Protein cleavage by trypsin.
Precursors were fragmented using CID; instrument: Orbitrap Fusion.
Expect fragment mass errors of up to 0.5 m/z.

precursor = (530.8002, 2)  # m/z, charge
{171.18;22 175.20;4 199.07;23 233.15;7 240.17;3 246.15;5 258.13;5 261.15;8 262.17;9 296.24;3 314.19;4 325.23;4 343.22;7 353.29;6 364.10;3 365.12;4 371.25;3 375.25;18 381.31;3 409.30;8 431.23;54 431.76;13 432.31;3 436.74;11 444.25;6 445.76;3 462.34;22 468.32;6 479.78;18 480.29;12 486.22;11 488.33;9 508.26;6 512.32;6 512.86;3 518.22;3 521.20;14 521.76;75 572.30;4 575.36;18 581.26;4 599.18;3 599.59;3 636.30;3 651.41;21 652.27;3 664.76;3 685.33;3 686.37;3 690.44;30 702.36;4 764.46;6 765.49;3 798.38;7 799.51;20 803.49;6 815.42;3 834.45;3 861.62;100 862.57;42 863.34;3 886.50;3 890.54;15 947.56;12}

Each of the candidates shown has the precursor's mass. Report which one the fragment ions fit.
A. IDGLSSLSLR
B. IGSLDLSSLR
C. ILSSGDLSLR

IGSLDLSSLR, listed as B. The b and y ions that match come to 8 for A, 16 for B and 8 for C.

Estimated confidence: confident
Interpreted peaks: 521.76 is p-H2O^2, 690.44 is y6, 462.34 is y4, 171.18 is b2, 375.25 is y3, 575.36 is y5, 890.54 is y8, 947.56 is y9, 436.74 is y8-H2O^2, 486.22 is b5, 343.22 is a4, 803.49 is y7, 353.29 is b4-H2O, 444.25 is y4-H2O, 468.32 is b5-H2O, 258.13 is b3, 175.20 is y1, 240.17 is b3-H2O, 371.25 is b4, 445.76 is y8^2, 686.37 is b7, 886.50 is b9